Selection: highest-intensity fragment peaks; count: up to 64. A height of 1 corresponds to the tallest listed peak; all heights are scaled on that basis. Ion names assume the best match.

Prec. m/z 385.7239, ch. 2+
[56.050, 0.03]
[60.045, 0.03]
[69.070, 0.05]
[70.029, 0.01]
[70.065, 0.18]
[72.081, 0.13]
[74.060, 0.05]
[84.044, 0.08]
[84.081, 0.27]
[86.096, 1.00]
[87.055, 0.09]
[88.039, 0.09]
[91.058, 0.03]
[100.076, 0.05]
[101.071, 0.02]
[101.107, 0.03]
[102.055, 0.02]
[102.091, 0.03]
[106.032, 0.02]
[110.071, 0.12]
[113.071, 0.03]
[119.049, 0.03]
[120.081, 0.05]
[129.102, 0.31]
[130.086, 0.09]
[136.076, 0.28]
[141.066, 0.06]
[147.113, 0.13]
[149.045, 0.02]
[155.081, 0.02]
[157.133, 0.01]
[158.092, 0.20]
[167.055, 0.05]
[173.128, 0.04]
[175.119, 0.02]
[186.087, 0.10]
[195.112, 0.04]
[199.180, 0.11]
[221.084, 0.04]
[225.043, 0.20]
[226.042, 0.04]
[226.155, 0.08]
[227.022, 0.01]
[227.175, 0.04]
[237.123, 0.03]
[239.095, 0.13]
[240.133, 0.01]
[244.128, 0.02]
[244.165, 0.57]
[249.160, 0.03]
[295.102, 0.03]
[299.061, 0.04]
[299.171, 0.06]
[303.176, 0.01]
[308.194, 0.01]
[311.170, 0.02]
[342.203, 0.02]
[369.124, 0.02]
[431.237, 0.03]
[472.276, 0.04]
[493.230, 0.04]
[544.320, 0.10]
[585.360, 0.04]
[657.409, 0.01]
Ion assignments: 70.07 immonium P, 84.08 immonium K-NH3, 86.10 immonium L/I, 87.06 a(1), 88.04 immonium D, 101.11 immonium K, 129.10 y(1)-H2O, 130.09 y(1)-NH3, 147.11 y(1), 158.09 a(2), 186.09 b(2), 199.18 internal LI-CO, 226.16 y(2)-H2O, 227.18 internal LI, 244.17 y(2), 299.17 b(3), 342.20 internal LID, 472.28 y(4), 585.36 y(5)
Peptide call: NALIDPK
Assignment confidence: 0.90
Modifications: none
Monoisotopic mass: 769.4334 Da
Mass error: -0.2 ppm
Share of listed intensity explained: 62%
Cleavages seen: 4 of 6
Protein: dCTP deaminase (dcd, O25136)
Position in protein: 56-62
Observed mass: 769.433 Da
Order not fixed by the main ion series: N1-A2, I4-D5

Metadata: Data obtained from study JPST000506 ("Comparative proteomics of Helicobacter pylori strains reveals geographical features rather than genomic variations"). Conditions of this sample: organism: Helicobacter pylori. The digest was prepared with trypsin.